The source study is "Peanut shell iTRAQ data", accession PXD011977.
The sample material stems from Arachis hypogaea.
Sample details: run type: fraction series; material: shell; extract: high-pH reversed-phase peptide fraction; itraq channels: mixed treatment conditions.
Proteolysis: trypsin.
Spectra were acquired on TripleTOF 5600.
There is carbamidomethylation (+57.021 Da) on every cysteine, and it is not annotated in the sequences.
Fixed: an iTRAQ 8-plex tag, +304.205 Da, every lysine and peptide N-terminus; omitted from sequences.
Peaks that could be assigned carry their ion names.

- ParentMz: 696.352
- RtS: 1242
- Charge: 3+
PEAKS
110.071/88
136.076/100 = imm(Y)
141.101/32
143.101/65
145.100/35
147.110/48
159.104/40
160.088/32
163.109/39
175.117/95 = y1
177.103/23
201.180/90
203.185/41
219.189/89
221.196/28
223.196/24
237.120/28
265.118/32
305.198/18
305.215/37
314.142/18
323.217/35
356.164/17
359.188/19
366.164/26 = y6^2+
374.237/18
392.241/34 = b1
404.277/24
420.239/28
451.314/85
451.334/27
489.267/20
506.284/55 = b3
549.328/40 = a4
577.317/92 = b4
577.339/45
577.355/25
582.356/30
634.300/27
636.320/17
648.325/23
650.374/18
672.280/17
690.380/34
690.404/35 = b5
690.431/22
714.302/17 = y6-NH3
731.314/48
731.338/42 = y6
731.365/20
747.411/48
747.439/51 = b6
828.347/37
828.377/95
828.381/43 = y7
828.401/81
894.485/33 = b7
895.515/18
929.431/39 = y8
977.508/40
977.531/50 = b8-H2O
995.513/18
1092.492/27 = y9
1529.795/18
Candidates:
- SGGALGFTYTPPTNEDR	0.99
Modifications: only the fixed ones | Molecular formula: C84[13C]7H139N24[15N]O31 | Theoretical neutral mass: 2086.0274 Da | Explained intensity: 31% | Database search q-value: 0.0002 | Observed mass: 2086.034 Da